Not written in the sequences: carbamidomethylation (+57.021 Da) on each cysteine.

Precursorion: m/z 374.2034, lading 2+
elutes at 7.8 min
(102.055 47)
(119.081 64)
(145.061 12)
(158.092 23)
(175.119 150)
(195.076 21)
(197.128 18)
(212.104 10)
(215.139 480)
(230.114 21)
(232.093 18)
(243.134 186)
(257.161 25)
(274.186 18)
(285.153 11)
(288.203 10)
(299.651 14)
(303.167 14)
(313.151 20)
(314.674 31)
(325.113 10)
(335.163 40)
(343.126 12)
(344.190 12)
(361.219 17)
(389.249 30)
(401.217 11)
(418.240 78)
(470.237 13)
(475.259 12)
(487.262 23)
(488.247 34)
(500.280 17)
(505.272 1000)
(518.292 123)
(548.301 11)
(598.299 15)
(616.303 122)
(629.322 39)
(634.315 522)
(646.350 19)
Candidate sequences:
1) IESGSVR, 98%
Mods: none; Formula: C30H54N10O12; Monoisotopic mass: 746.3923 Da; Mass error: -0.0 ppm; Matched intensity: 83%; Bond coverage: 6 of 6; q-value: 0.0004; Order not shown by the fragments: none
Ions assigned: 175.119 y1, 274.186 y2, 361.219 y3, 418.240 y4, 505.272 y5, 634.315 y6, 243.134 b2, 158.092 y1-NH3, 257.161 y2-NH3, 344.190 y3-NH3, 401.217 y4-NH3, 487.262 y5-H2O, 488.247 y5-NH3, 616.303 y6-H2O, 215.139 a2, 145.061 int. SG, 232.093 int. SGS, 102.055 imm(E)

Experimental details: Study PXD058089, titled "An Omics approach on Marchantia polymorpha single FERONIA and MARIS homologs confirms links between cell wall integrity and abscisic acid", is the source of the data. Taxonomy: Marchantia polymorpha. The sample: run type: fraction series; material: thallus with rhizoids; pooled conditions: Tak-1, Tak-2, Mpfer-1, Mpmri-1; extract: strong cation exchange fractionation; fraction: SCX fraction 5. Proteolysis: trypsin. Instrument used: Q Exactive Plus. Fragmentation used: HCD.